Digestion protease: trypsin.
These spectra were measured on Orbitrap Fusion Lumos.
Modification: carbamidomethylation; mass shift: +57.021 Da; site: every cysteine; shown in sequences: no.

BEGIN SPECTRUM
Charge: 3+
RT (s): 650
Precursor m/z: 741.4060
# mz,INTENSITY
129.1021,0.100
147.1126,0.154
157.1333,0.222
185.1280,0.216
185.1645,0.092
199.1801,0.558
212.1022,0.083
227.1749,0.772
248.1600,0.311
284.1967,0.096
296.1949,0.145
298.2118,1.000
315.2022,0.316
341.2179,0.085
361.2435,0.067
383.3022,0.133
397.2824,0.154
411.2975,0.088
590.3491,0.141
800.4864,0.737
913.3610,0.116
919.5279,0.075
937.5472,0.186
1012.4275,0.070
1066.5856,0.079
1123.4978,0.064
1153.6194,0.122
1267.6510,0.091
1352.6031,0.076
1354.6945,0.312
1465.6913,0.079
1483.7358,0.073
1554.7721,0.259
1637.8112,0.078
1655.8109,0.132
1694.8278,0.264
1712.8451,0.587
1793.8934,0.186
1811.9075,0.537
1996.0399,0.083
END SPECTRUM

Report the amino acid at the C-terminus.
K, that is, lysine.

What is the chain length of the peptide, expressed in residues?
Length: 22 residues.

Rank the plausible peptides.
ILAIVGTAESNSEHPLGTAITK (confidence 0.99)

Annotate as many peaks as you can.
| m/z | ion |
|---|---|
| 147.1126 | y1 |
| 248.1600 | y2 |
| 361.2435 | y3 |
| 590.3491 | y6 |
| 800.4864 | y8 |
| 937.5472 | y9 |
| 1066.5856 | y10 |
| 1153.6194 | y11 |
| 1267.6510 | y12 |
| 1354.6945 | y13 |
| 1483.7358 | y14 |
| 1554.7721 | y15 |
| 1655.8109 | y16 |
| 1712.8451 | y17 |
| 1811.9075 | y18 |
| 1996.0399 | y20 |
| 227.1749 | b2 |
| 298.2118 | b3 |
| 411.2975 | b4 |
| 129.1021 | y1-H2O |
| 919.5279 | y9-H2O |
| 1637.8112 | y16-H2O |
| 1694.8278 | y17-H2O |
| 1793.8934 | y18-H2O |
| 199.1801 | a2 |
| 383.3022 | a4 |
| 157.1333 | internal LA-CO |
| 185.1280 | internal LA |
| 284.1967 | internal AIV |
| 341.2179 | internal AIVG |
| 397.2824 | internal LAIV |

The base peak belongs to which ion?
m/z 298.2118: b3, the first 3 residues (ILA), charge 1+.

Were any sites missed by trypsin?
There are none.

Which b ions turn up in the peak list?
b2, b3 and b4.